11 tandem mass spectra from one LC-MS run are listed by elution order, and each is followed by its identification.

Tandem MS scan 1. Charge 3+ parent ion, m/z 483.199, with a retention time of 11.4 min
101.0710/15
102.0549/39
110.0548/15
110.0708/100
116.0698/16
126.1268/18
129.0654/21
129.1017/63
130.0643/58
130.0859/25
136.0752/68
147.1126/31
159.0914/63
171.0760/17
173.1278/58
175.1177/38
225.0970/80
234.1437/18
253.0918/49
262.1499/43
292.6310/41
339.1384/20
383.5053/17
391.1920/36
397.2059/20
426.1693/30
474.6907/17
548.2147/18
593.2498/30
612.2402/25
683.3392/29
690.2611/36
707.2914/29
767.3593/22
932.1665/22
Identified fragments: [(110.0708, "imm. H"), (225.0970, "b2"), (159.0914, "imm. W"), (262.1499, "y2"), (102.0549, "imm. E"), (175.1177, "y1"), (690.2611, "y6-NH3"), (391.1920, "y3"), (593.2498, "y5"), (426.1693, "b4"), (707.2914, "y6"), (612.2402, "y10 2+"), (339.1384, "b3")]
Proposed sequence: SHNSWENSDESR (almost certain)
Monoisotopic mass: 1446.5760 Da
Share of listed intensity explained: 46%
Neutral mass: 1446.575 Da
Order not fixed by the main ion series: S1-H2, W5-E6, S8-D9

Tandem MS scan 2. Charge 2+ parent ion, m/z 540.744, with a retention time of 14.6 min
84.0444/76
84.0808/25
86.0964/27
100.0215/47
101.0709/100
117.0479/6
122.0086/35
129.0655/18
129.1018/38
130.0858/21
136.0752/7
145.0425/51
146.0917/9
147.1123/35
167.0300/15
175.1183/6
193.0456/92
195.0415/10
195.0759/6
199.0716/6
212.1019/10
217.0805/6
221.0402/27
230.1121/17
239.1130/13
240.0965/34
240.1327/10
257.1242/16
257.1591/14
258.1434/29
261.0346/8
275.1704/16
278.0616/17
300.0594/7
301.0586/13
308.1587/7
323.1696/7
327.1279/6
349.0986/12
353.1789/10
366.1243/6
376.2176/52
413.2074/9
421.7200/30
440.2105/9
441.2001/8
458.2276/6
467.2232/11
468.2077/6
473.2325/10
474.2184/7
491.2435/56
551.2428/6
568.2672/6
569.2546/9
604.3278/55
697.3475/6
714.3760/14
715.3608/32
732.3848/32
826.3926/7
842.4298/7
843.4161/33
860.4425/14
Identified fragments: [(101.0709, "imm. Q"), (193.0456, "a2"), (84.0444, "imm. Q-NH3"), (491.2435, "y4"), (604.3278, "y5"), (376.2176, "y3"), (129.1018, "y1-H2O"), (147.1123, "y1"), (843.4161, "y7-NH3"), (732.3848, "y6"), (715.3608, "y6-NH3"), (421.7200, "y7-H2O 2+"), (258.1434, "y2-NH3"), (221.0402, "b2"), (86.0964, "imm. L/I"), (84.0808, "imm. K-NH3"), (130.0858, "y1-NH3"), (230.1121, "int. TQ"), (278.0616, "int. C[+45.9877]Q"), (275.1704, "y2"), (257.1242, "int. QQ"), (860.4425, "y7"), (714.3760, "y6-H2O"), (257.1591, "y2-H2O"), (349.0986, "b3"), (212.1019, "int. TQ-H2O"), (473.2325, "y4-H2O"), (842.4298, "y7-H2O"), (474.2184, "y4-NH3"), (217.0805, "int. DT"), (199.0716, "int. DT-H2O")]
Proposed sequence: AC[+45.9877]QQLDTQK (highly likely)
Neutral mass: 1079.473 Da

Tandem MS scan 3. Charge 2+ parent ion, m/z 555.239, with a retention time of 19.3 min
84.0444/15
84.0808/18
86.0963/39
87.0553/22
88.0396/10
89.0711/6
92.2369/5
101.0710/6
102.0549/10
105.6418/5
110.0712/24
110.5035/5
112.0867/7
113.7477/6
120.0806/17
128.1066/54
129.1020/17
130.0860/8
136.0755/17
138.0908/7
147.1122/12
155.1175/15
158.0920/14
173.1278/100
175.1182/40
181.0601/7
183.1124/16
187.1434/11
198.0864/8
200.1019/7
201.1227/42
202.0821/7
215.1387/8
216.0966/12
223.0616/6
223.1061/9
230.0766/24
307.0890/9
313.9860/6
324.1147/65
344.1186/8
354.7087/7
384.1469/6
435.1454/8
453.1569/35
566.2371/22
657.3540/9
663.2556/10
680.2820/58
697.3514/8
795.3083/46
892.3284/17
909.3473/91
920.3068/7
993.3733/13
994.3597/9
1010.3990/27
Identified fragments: [(173.1278, "a2"), (909.3473, "y7"), (324.1147, "y2"), (680.2820, "y5"), (795.3083, "y6"), (201.1227, "b2"), (175.1182, "y1"), (86.0963, "imm. L/I"), (453.1569, "y3"), (1010.3990, "y8"), (230.0766, "int. ND"), (87.0553, "imm. N"), (566.2371, "y4"), (892.3284, "y7-NH3"), (183.1124, "b2-H2O"), (84.0444, "imm. E-H2O"), (158.0920, "y1-NH3"), (993.3733, "y8-NH3"), (216.0966, "int. TN"), (102.0549, "imm. E"), (663.2556, "y5-NH3"), (88.0396, "imm. D"), (307.0890, "y2-NH3"), (435.1454, "y3-H2O"), (344.1186, "int. NDN"), (198.0864, "int. TN-H2O"), (202.0821, "int. ND-CO"), (112.0867, "imm. R-NH3")]
Proposed sequence: VTNDNLEC[+45.9877]R (highly likely)
Neutral mass: 1108.463 Da

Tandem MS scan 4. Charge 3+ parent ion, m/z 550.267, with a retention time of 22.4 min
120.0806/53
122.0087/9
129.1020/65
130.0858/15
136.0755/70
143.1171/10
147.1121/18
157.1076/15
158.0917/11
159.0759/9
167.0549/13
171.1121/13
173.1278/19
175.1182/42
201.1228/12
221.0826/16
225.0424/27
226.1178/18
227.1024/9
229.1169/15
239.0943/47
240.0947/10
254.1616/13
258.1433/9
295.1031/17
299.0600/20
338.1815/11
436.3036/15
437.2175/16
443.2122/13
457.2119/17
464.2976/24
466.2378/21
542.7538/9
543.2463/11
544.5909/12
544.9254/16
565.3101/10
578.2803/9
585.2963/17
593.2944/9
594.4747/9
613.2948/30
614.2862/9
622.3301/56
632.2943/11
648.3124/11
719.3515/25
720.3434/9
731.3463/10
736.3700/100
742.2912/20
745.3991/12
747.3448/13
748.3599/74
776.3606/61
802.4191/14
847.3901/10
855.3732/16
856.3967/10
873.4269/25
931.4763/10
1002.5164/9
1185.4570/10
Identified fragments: [(736.3700, "y6"), (748.3599, "a6"), (136.0755, "imm. Y"), (776.3606, "b6"), (622.3301, "y5"), (175.1182, "y1"), (613.2948, "b5"), (873.4269, "y7"), (719.3515, "y6-NH3"), (464.2976, "b4"), (466.2378, "y3"), (457.2119, "b7 2+"), (585.2963, "a5"), (437.2175, "y7 2+"), (544.9254, "precursor-NH3 3+ M+1"), (157.1076, "y1-H2O"), (436.3036, "a4"), (254.1616, "b2"), (544.5909, "precursor-NH3 3+"), (158.0917, "y1-NH3"), (338.1815, "y2"), (856.3967, "y7-NH3"), (565.3101, "y4"), (542.7538, "b9 2+")]
Proposed sequence: RPPLC[+45.9877]YHNGVQYR (highly likely)
Neutral mass: 1647.779 Da

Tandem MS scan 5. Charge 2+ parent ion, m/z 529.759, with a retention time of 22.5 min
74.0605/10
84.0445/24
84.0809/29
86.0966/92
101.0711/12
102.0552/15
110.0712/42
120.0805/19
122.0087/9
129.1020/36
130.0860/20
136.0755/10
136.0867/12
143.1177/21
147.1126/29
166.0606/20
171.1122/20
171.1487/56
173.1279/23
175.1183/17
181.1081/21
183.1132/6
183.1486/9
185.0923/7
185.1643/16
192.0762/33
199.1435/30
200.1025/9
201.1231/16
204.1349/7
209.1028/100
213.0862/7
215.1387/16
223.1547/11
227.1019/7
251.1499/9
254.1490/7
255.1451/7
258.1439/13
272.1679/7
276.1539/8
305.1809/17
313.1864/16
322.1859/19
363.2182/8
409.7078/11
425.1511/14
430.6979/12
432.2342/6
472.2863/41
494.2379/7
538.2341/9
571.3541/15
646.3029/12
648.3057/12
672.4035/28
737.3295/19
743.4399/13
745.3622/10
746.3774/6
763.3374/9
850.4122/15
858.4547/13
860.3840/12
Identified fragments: [(209.1028, "b2"), (86.0966, "imm. L/I"), (110.0712, "imm. H"), (129.1020, "y1-H2O"), (84.0809, "imm. K-NH3"), (147.1126, "y1"), (84.0445, "imm. E-H2O"), (181.1081, "a2"), (130.0860, "y1-NH3"), (322.1859, "b3"), (737.3295, "y6"), (313.1864, "int. IAQ"), (102.0552, "imm. E"), (850.4122, "y7"), (425.1511, "y3"), (258.1439, "y2-H2O"), (101.0711, "imm. Q"), (538.2341, "y4"), (276.1539, "y2"), (494.2379, "y8 2+")]
Proposed sequence: AHIAQLC[+45.9877]EK (highly likely)
Neutral mass: 1057.503 Da
Probable second peptide in the scan: VTPDTDWAR/2 at m/z 530.76, with y1 175.1183, b2 201.1231, y3 432.2342, y5 648.3057, y6 763.3374, y7 860.3840

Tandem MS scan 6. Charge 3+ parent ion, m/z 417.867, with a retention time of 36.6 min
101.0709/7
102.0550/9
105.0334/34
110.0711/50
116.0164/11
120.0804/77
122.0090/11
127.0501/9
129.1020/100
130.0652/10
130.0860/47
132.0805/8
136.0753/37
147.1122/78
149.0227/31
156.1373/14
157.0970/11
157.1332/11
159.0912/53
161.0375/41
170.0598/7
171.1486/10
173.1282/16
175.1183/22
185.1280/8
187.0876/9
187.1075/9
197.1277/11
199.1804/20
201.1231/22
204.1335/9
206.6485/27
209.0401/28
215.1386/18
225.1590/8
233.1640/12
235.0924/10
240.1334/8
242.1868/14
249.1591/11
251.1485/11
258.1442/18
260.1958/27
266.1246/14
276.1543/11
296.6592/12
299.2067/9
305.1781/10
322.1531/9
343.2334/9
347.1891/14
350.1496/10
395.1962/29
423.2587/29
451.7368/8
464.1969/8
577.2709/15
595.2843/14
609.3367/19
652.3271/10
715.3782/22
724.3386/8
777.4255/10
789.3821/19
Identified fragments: [(129.1020, "y1-H2O"), (147.1122, "y1"), (120.0804, "imm. F"), (110.0711, "imm. H"), (130.0860, "y1-NH3"), (395.1962, "y6 2+"), (209.0401, "a2"), (789.3821, "y6"), (258.1442, "y2-H2O"), (276.1543, "y2"), (652.3271, "y5"), (102.0550, "imm. E"), (451.7368, "y7 2+"), (101.0709, "imm. Q")]
Proposed sequence: SC[+45.9877]LLHQFTEK (highly likely)
Neutral mass: 1250.579 Da

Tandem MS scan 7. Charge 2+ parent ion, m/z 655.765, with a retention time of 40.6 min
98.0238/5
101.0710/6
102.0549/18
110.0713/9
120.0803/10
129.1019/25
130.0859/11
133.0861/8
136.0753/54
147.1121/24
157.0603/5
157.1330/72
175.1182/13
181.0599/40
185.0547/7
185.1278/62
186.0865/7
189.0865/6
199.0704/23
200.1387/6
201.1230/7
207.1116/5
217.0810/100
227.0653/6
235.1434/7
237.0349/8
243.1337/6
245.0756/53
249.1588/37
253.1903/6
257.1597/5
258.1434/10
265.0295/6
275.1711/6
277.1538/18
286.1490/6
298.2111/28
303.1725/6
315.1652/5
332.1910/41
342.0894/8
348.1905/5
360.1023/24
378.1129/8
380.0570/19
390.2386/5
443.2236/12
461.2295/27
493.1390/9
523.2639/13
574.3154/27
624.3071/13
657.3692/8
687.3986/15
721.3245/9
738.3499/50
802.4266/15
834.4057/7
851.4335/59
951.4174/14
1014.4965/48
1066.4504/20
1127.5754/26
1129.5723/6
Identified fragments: [(217.0810, "a2"), (245.0756, "b2"), (332.1910, "y3"), (574.3154, "y5"), (461.2295, "y4"), (129.1019, "y1-H2O"), (360.1023, "b3"), (147.1121, "y1"), (1066.4504, "y9"), (380.0570, "int. DC[+45.9877]D"), (102.0549, "imm. E"), (687.3986, "y6"), (802.4266, "y7"), (951.4174, "y8"), (443.2236, "y4-H2O"), (130.0859, "y1-NH3"), (258.1434, "y2-NH3"), (493.1390, "int. DC[+45.9877]DL"), (378.1129, "int. C[+45.9877]DL"), (342.0894, "b3-H2O"), (101.0710, "imm. Q"), (275.1711, "y2"), (227.0653, "b2-H2O"), (315.1652, "y3-NH3"), (257.1597, "y2-H2O")]
Proposed sequence: DEDC[+45.9877]DLLEGQK (highly likely)
Neutral mass: 1309.515 Da
Probable second peptide in the scan: AILYLNTGYQR/2 at m/z 656.36, with y1 175.1182, b2 185.1278, b3 298.2111, y4 523.2639, y5 624.3071, y6 738.3499, y7 851.4335, y8 1014.4965, y9 1127.5754

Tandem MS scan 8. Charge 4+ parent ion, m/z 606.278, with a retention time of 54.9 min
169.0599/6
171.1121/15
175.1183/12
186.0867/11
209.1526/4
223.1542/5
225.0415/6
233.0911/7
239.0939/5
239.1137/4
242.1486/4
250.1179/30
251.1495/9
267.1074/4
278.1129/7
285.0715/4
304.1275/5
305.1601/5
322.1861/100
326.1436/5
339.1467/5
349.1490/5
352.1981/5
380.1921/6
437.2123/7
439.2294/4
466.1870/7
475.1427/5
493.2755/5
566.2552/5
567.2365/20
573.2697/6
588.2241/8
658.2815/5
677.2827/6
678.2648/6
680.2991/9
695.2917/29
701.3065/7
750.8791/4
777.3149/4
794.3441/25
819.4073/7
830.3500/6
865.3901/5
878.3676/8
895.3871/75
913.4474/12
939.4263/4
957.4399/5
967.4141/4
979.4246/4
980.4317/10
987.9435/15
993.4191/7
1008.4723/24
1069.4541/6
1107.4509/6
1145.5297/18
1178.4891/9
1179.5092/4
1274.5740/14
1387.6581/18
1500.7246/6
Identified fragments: [(322.1861, "y2"), (895.3871, "y7"), (250.1179, "int. NY-CO"), (794.3441, "y6"), (1008.4723, "y8"), (1145.5297, "y9"), (1387.6581, "y11"), (171.1121, "b2"), (987.9435, "y16 2+"), (1274.5740, "y10"), (175.1183, "y1"), (913.4474, "y15 2+"), (186.0867, "int. AN"), (251.1495, "int. HL"), (680.2991, "y5"), (878.3676, "y7-NH3"), (278.1129, "int. NY"), (437.2123, "y3"), (819.4073, "y13 2+"), (573.2697, "y9 2+"), (1500.7246, "y12"), (380.1921, "int. LEH"), (223.1542, "int. HL-CO"), (349.1490, "int. ANY"), (352.1981, "int. THL"), (493.2755, "int. HLLE"), (305.1601, "y2-NH3"), (475.1427, "int. C[+45.9877]STH"), (566.2552, "y4"), (326.1436, "int. STH"), (239.1137, "int. TH"), (439.2294, "int. STHL"), (979.4246, "y16-NH3 2+"), (750.8791, "y12 2+"), (267.1074, "int. EH"), (777.3149, "y6-NH3")]
Proposed sequence: VANYC[+45.9877]STHLLEHITNNEDFR (highly likely)
Neutral mass: 2421.083 Da

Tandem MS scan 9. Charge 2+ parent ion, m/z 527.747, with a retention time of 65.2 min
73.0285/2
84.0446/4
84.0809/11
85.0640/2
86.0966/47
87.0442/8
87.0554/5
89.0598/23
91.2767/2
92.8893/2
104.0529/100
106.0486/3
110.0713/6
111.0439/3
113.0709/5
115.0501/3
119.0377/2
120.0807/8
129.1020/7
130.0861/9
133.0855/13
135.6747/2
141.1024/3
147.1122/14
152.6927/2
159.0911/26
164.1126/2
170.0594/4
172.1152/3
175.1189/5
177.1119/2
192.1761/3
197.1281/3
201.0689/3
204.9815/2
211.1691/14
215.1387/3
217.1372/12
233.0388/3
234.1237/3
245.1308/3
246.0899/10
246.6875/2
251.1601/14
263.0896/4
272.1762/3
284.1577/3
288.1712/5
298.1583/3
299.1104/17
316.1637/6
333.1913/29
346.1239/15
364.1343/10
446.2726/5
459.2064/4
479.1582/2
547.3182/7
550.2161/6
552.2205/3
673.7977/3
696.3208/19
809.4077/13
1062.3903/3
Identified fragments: [(104.0529, "imm. M"), (86.0966, "imm. L/I"), (333.1913, "y2"), (159.0911, "imm. W"), (696.3208, "y5"), (346.1239, "int. LC[+45.9877]T-H2O"), (147.1122, "y1"), (809.4077, "y6"), (217.1372, "int. ML-CO"), (84.0809, "imm. K-NH3"), (364.1343, "int. LC[+45.9877]T"), (246.0899, "b3"), (130.0861, "y1-NH3"), (547.3182, "y4"), (129.1020, "y1-H2O"), (550.2161, "int. C[+45.9877]TLW"), (316.1637, "y2-NH3"), (446.2726, "y3"), (87.0554, "a2"), (263.0896, "int. LC[+45.9877]"), (245.1308, "int. ML"), (115.0501, "b2"), (197.1281, "int. TL-H2O"), (215.1387, "int. TL")]
Proposed sequence: GGMLC[+45.9877]TLWK (highly likely)
Neutral mass: 1053.479 Da

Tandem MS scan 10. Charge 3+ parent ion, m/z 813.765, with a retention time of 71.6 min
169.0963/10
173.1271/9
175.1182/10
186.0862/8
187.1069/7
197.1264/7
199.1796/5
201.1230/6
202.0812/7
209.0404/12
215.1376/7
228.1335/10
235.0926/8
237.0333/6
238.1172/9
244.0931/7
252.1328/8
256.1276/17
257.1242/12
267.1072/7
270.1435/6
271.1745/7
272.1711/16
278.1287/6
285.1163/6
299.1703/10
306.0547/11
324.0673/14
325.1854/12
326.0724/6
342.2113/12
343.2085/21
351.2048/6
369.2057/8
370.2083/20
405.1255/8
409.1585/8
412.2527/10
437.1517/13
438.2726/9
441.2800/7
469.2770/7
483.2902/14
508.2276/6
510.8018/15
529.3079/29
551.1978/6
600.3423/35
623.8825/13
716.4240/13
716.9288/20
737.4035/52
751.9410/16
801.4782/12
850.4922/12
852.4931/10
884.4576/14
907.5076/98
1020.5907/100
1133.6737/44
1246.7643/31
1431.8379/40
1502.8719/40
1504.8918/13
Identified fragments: [(1020.5907, "y10"), (907.5076, "y9"), (737.4035, "y7"), (1133.6737, "y11"), (1431.8379, "y15"), (1502.8719, "y16"), (600.3423, "y6"), (1246.7643, "y12"), (529.3079, "y5"), (343.2085, "y3"), (716.9288, "y15 2+ M+1"), (256.1276, "b3-H2O"), (751.9410, "y16 2+"), (272.1711, "y2"), (510.8018, "y10 2+"), (324.0673, "int. SSC[+45.9877]"), (623.8825, "y12 2+"), (437.1517, "int. SSC[+45.9877]L"), (716.4240, "y15 2+"), (257.1242, "int. AGGA"), (801.4782, "y17 2+"), (850.4922, "y8"), (209.0404, "int. SC[+45.9877]-CO"), (306.0547, "int. SSC[+45.9877]-H2O"), (175.1182, "y1"), (169.0963, "b2-H2O"), (228.1335, "int. LN"), (299.1703, "int. GGAL"), (173.1271, "int. TV-CO"), (369.2057, "y7 2+"), (405.1255, "b4-H2O"), (186.0862, "int. AGG"), (187.1069, "b2"), (202.0812, "int. NS"), (201.1230, "int. TV"), (237.0333, "int. SC[+45.9877]")]
Proposed sequence: VSSC[+45.9877]LNSTVAGGALILGLHASVAPR (highly likely)
Neutral mass: 2438.273 Da

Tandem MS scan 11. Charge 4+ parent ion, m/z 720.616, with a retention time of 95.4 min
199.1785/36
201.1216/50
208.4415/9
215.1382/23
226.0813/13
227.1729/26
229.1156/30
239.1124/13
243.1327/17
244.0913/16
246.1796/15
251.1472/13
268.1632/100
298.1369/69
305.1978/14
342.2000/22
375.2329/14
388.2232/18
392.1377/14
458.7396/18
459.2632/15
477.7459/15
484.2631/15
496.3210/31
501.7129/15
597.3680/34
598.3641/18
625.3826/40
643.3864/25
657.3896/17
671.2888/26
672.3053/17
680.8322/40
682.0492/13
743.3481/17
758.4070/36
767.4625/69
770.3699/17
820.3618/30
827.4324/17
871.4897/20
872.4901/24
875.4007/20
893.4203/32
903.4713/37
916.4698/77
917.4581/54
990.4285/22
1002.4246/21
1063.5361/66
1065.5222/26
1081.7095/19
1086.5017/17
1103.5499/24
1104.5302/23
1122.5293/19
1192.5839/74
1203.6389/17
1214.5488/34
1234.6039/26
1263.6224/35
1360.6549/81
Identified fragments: [(268.1632, "b3-H2O"), (1360.6549, "y12"), (916.4698, "y8"), (1192.5839, "y10"), (767.4625, "y7"), (298.1369, "int. PAE"), (1063.5361, "y9"), (680.8322, "y12 2+"), (1263.6224, "y11"), (597.3680, "y5"), (496.3210, "y4"), (342.2000, "int. ILD"), (458.7396, "y8 2+"), (246.1796, "y2"), (375.2329, "y7-H2O 2+"), (392.1377, "int. C[+45.9877]NK")]
Proposed sequence: ATILDLSC[+45.9877]NKLTSLPAEFC[+45.9877]GLTHLVK (highly likely)
Neutral mass: 2878.435 Da

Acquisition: organism=Canis lupus familiaris. The protease here was trypsin. Instrument for these spectra: Q Exactive.